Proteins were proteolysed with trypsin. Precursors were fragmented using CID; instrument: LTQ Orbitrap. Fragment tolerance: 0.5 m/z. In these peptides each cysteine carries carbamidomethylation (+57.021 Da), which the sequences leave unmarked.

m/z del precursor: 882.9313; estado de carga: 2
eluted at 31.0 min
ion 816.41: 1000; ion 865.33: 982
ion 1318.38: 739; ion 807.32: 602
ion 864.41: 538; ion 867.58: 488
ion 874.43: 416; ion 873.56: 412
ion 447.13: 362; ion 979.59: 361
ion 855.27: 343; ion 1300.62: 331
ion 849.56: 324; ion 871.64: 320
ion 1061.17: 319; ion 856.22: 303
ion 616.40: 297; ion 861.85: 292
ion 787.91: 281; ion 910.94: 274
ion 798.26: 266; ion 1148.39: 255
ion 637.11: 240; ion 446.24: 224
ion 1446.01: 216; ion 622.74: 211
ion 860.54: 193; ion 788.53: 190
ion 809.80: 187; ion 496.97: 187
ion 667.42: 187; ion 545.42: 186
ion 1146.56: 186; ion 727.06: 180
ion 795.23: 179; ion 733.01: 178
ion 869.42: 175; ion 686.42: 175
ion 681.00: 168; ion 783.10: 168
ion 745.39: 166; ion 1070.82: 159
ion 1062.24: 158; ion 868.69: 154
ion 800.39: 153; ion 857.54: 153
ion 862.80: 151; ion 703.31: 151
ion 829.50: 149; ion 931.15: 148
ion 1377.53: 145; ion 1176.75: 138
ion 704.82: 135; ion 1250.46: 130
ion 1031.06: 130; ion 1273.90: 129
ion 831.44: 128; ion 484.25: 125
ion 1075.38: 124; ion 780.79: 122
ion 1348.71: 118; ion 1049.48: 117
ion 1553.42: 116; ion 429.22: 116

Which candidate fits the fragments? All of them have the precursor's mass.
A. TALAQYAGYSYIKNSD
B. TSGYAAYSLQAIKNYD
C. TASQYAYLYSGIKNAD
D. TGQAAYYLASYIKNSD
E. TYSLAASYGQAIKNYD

TASQYAYLYSGIKNAD (C). The b and y ion matches total 2 for A, 2 for B, 10 for C, 4 for D and 3 for E.

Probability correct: 95%
Fragment assignments:
447.13: y4
867.58: y8
1377.53: y12
1061.17: b9
1148.39: b10
1318.38: b12
816.41: b15^2
873.56: p-18^2
868.69: y8+i
1062.24: b9+i